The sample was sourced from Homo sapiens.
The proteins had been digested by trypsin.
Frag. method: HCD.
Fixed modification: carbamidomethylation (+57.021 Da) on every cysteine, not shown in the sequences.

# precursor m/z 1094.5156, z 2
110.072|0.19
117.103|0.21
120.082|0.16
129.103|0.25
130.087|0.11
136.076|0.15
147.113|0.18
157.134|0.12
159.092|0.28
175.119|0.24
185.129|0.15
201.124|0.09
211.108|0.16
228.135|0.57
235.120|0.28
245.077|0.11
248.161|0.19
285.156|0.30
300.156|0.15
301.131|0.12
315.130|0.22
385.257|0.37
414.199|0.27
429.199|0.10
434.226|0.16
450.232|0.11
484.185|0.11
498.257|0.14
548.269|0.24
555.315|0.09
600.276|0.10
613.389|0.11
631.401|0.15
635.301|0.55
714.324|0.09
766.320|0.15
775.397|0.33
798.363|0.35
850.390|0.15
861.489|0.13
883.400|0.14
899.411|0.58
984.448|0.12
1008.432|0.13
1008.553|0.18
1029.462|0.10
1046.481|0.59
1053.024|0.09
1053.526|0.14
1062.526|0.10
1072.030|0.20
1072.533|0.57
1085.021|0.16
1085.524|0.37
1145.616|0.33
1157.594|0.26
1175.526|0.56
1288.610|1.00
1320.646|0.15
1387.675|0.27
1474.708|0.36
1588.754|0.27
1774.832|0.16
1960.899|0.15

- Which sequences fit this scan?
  {"VQGEWNSVLEFTYSNGETK": 0.99}

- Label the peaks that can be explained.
  120.082 is immonium F; 129.103 is y1-H2O; 130.087 is y1-NH3; 136.076 is immonium Y; 147.113 is y1; 159.092 is immonium W; 211.108 is b2-NH3; 228.135 is b2; 248.161 is y2; 285.156 is b3; 301.131 is WN internal; 315.130 is QGE internal; 414.199 is b4; 434.226 is y4; 548.269 is y5; 600.276 is b5; 635.301 is y6; 714.324 is b6; 798.363 is y7; 883.400 is b8-NH3; 899.411 is y8; 1029.462 is y9-NH3; 1046.481 is y9; 1175.526 is y10; 1288.610 is y11; 1387.675 is y12; 1474.708 is y13; 1588.754 is y14; 1774.832 is y15; 1960.899 is y17

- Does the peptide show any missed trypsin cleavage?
  None were missed.

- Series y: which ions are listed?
  y1, y2, y4, y5, y6, y7, y8, y9, y10, y11, y12, y13, y14, y15 and y17.